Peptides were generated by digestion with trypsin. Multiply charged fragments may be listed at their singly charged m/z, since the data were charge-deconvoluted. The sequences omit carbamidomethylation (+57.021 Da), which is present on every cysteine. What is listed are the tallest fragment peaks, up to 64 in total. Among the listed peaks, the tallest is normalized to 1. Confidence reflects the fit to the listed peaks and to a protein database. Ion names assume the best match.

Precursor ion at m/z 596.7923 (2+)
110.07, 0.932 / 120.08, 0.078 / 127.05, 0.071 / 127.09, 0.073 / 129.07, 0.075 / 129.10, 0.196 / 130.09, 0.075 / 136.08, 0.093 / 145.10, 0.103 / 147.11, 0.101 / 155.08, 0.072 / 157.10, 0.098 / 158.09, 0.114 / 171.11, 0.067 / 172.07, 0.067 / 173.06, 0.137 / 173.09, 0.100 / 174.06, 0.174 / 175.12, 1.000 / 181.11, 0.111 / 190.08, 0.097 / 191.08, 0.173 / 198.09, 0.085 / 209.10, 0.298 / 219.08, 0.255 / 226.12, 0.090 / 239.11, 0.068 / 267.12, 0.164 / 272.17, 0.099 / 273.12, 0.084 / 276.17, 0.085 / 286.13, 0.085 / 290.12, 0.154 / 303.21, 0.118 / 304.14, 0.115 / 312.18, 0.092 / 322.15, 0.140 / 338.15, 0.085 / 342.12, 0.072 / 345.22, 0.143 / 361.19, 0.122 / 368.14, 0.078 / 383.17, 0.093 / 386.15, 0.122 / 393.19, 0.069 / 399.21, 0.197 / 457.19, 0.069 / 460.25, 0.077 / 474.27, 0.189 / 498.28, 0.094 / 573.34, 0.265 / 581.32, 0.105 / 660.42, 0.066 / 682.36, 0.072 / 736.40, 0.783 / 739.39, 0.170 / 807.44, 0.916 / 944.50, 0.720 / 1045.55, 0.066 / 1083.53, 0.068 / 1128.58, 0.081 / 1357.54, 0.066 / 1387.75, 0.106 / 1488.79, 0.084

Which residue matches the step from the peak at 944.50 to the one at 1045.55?
A difference of 101.05 is observed; it matches threonine (T), residue mass 101.05.

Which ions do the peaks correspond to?
ion	m/z
immonium H	110.07
immonium Y	136.08
y1-NH3	158.09
y1	175.12
internal HA-CO	181.11
internal HA	209.10
internal TH	239.11
y2-NH3	273.12
b3-CH4SO	322.15
y3	361.19
b3-H2O	368.14
b3	386.15
b4-CH4SO	393.19
b4	457.19
y4	474.27
y5	573.34
y6	736.40
y7	807.44
y8	944.50
y9	1045.55

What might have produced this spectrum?
M(ox)THAYVLADR
Chance of being right: 0.99

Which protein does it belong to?
SFRICE_007953 (SFRICE_007953, A0A2H1VS36, Spodoptera frugiperda), residues 252 to 261; the same sequence is also encoded elsewhere (other genes: 2).